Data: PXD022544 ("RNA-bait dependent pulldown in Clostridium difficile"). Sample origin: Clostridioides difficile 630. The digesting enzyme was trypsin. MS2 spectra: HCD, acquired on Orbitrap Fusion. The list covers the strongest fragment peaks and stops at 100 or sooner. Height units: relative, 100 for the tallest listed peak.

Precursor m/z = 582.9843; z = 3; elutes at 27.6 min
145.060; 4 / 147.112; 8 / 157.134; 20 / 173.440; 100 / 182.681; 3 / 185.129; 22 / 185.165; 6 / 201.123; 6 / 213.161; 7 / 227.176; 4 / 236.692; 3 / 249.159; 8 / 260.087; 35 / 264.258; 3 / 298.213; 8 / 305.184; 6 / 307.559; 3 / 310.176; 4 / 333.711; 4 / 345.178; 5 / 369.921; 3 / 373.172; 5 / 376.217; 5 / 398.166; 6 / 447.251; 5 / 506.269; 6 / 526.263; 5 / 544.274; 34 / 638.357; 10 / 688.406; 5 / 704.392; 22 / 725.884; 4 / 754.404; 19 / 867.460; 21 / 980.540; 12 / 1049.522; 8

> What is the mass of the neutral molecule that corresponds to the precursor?
Mass (neutral) 1745.931 Da, computed as (m/z − 1.00728) × 3.

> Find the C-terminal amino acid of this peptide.
Lysine [K].

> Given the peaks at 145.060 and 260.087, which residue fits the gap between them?
The distance between the peaks is 115.027, which fits the residue mass of aspartate (D), 115.027.

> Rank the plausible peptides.
SGDLVIISAHPIPGNEK (prob. 99%)

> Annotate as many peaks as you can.
147.112	y1
544.274	y5
754.404	y7
1049.522	y10
638.357	y12^2
145.060	b2
260.087	b3
373.172	b4
526.263	y5-18
345.178	a4
398.166	PGNE internal

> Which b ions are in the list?
b2, b3 and b4.